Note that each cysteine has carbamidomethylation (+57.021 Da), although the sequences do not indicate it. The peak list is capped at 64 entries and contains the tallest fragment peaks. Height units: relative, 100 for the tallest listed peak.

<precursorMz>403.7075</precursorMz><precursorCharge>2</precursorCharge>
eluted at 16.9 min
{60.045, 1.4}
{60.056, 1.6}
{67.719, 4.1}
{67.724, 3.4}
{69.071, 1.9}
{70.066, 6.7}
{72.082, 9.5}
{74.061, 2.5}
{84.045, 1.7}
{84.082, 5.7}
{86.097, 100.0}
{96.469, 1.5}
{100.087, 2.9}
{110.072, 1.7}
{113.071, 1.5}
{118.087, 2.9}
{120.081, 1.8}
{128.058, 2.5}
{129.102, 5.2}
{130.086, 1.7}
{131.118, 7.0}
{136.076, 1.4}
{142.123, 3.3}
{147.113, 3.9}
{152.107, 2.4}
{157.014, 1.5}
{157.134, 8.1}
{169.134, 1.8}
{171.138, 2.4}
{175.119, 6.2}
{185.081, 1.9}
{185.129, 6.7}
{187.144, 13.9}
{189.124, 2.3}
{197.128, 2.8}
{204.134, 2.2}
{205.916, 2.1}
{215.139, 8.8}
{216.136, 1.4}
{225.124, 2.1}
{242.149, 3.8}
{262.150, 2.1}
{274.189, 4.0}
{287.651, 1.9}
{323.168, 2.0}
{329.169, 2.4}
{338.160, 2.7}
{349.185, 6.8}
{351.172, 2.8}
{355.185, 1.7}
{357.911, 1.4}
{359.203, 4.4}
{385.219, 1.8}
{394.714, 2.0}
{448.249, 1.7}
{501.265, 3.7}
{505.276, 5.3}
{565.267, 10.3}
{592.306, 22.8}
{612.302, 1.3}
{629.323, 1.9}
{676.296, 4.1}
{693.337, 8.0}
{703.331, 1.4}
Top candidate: IQDVM(ox)GK, probability 99%
Elemental formula: C33H59N9O12S
Calculated mass: 805.4004 Da
Intensity explained: 47%
Bond coverage: 4 of 6
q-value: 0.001
Protein: Vab-10 (WBGene00097822, A0A2A6BT21)
Position in protein: 1452-1458
Organism: Pristionchus pacificus
Precursor neutral mass: 805.400 Da
Fragment assignments: 147.113 (y1); 204.134 (y2); 351.172 (y3); 565.267 (y5); 242.149 (b2); 129.102 (y1-H2O); 130.086 (y1-NH3); 501.265 (y5-CH4SO); 629.323 (y6-CH4SO); 676.296 (y6-NH3); 338.160 (y6-H2O++); 225.124 (b2-NH3); 72.082 (immonium V); 84.045 (immonium Q-NH3); 84.082 (immonium K-NH3); 86.097 (immonium L/I)

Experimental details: The study's record names Caenorhabditis briggsae and Pristionchus pacificus. Recorded for this sample: material: whole animals (gravid adults); genotype: wild type; treatment: IgG control (rabbit IgG); time: adult; extract: immunoprecipitation. Protein digestion was performed with trypsin. Peptides were fragmented with HCD and the spectra were recorded on Q Exactive Plus.